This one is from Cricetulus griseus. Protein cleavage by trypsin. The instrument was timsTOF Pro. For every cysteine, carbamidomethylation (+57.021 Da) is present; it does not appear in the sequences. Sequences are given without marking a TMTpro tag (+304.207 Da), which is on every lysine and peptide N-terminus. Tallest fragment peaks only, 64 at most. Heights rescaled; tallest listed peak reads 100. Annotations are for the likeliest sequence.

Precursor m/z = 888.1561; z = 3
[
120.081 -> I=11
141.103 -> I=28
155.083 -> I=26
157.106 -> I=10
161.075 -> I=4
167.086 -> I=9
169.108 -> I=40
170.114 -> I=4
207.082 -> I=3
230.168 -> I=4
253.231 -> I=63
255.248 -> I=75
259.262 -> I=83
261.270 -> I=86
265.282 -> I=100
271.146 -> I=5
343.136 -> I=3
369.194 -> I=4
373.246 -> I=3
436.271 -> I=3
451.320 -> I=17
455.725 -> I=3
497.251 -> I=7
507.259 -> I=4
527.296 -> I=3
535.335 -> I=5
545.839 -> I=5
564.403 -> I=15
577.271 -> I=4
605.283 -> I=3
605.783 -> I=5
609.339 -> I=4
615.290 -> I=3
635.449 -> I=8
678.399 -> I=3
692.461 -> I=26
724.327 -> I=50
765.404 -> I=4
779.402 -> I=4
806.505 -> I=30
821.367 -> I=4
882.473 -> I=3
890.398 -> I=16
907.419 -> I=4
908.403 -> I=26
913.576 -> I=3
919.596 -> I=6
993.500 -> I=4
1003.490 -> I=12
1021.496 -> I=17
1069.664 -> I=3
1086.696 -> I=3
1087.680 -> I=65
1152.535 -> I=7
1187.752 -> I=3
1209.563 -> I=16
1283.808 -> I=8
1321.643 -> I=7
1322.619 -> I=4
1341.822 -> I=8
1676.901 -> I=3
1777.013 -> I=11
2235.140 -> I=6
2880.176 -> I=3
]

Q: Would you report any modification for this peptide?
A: No modification to report.

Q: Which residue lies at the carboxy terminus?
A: K = lysine.

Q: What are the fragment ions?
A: y1 = 451.320; y2 = 564.403; y3 = 635.449; y4 = 692.461; y5 = 806.505; y6 = 919.596; y8 = 1087.680; y10 = 1283.808; b4 = 724.327; b5 = 821.367; b6 = 908.403; b7 = 1021.496; b8 = 1152.535; b9 = 1209.563; b6-18 = 890.398; b7-18 = 1003.490; a7 = 993.500; precursor-17^3 = 882.473

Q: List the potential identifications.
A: SGCDPSIMGIGPVPAINGALK - 0.99

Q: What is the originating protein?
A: Unconventional myosin-Vb (I79_013090, G3HQI8), residues 1897 to 1917 (other genes whose proteins hold it: 1).